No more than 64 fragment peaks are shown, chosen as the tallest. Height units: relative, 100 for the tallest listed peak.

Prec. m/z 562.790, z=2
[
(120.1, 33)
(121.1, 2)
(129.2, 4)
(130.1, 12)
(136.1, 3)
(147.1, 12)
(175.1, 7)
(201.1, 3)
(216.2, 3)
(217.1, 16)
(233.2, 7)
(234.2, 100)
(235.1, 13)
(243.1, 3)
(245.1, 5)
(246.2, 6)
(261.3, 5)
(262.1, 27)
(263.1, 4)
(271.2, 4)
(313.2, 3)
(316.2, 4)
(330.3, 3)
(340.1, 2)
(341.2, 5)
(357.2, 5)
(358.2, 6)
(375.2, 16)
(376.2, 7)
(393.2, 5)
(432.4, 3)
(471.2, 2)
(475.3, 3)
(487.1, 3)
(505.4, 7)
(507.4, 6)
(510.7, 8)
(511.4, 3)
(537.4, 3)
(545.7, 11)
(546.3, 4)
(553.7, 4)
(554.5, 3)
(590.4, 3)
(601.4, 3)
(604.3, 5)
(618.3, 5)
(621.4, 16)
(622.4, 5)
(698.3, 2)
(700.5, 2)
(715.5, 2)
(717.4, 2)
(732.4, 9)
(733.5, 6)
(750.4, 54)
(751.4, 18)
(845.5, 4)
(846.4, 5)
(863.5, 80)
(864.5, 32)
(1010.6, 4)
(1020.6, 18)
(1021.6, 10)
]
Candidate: NFLENNFVK
Posterior probability: 0.99
Next best: none found
Molecular formula: C52H77N13O15; Intensity explained: 72%; Bond coverage: 8 of 8; Specificity: one end was not made by the enzyme
Peaks accounted for:
[
(120.1, 33) imm F
(121.1, 2) unassigned
(129.2, 4) y1-H2O
(130.1, 12) y1-NH3
(136.1, 3) unassigned
(147.1, 12) y1
(175.1, 7) unassigned
(201.1, 3) unassigned
(216.2, 3) unassigned
(217.1, 16) unassigned
(233.2, 7) unassigned
(234.2, 100) a2
(235.1, 13) unassigned
(243.1, 3) unassigned
(245.1, 5) b2-NH3
(246.2, 6) y2
(261.3, 5) unassigned
(262.1, 27) b2
(263.1, 4) unassigned
(271.2, 4) unassigned
(313.2, 3) unassigned
(316.2, 4) unassigned
(330.3, 3) unassigned
(340.1, 2) unassigned
(341.2, 5) unassigned
(357.2, 5) b3-H2O
(358.2, 6) b3-NH3
(375.2, 16) b3
(376.2, 7) unassigned
(393.2, 5) y3
(432.4, 3) unassigned
(471.2, 2) unassigned
(475.3, 3) unassigned
(487.1, 3) unassigned
(505.4, 7) unassigned
(507.4, 6) y4
(510.7, 8) unassigned
(511.4, 3) unassigned
(537.4, 3) unassigned
(545.7, 11) unassigned
(546.3, 4) unassigned
(553.7, 4) unassigned
(554.5, 3) unassigned
(590.4, 3) a5
(601.4, 3) b5-NH3
(604.3, 5) y5-NH3
(618.3, 5) b5
(621.4, 16) y5
(622.4, 5) y5 isotope
(698.3, 2) unassigned
(700.5, 2) unassigned
(715.5, 2) unassigned
(717.4, 2) unassigned
(732.4, 9) b6 or y6-H2O
(733.5, 6) unassigned
(750.4, 54) y6
(751.4, 18) y6 isotope
(845.5, 4) y7-H2O
(846.4, 5) y7-NH3
(863.5, 80) y7
(864.5, 32) y7 isotope
(1010.6, 4) y8
(1020.6, 18) unassigned
(1021.6, 10) unassigned
]

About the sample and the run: Proteolytic enzyme: trypsin. Note that the data were acquired on LTQ Orbitrap Elite with HCD fragmentation. MS2 resolution: low (0.5 m/z tolerance).